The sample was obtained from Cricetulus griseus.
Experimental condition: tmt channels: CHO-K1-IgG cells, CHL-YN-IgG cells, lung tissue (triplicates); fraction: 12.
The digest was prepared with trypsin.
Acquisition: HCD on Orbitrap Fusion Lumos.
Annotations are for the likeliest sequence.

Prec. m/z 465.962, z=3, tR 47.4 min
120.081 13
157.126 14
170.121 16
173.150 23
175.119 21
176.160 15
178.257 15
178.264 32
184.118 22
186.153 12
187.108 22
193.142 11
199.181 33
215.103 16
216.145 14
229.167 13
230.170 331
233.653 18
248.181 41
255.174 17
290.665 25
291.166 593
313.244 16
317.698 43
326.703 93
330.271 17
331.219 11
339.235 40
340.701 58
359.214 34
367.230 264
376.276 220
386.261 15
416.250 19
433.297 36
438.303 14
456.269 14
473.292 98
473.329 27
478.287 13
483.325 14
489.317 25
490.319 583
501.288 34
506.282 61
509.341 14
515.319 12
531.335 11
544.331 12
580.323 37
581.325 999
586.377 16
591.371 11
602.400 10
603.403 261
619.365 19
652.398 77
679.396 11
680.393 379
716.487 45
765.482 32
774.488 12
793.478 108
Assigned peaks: 184.118 (b1++); 187.108 (internal VD-CO); 215.103 (internal VD); 230.170 (intact tag); 233.653 (b2++); 291.166 (b3++); 339.235 (a1); 340.701 (b4++); 367.230 (b1); 376.276 (y1); 438.303 (a2); 473.292 (y2-NH3); 490.319 (y2); 581.325 (b3); 586.377 (y3-NH3); 603.403 (y3); 652.398 (a4); 680.393 (b4); 716.487 (y4); 765.482 (a5); 793.478 (b5)
Interpretation: [+229.1629]-HVDVLINK[+229.1629]
Certainty: 99%
Other contenders: n/a
PTMs: a TMT 6/10/11-plex tag on the N-terminus and a TMT 6/10/11-plex tag on K8; Molecular formula: C58[13C]8H112N14[15N]2O16; Calculated monoisotopic mass: 1394.8651 Da; Intensity explained: 82%; Backbone bonds with an ion: 7 of 7; Species: Cricetulus griseus; Precursor neutral mass: 1394.864 Da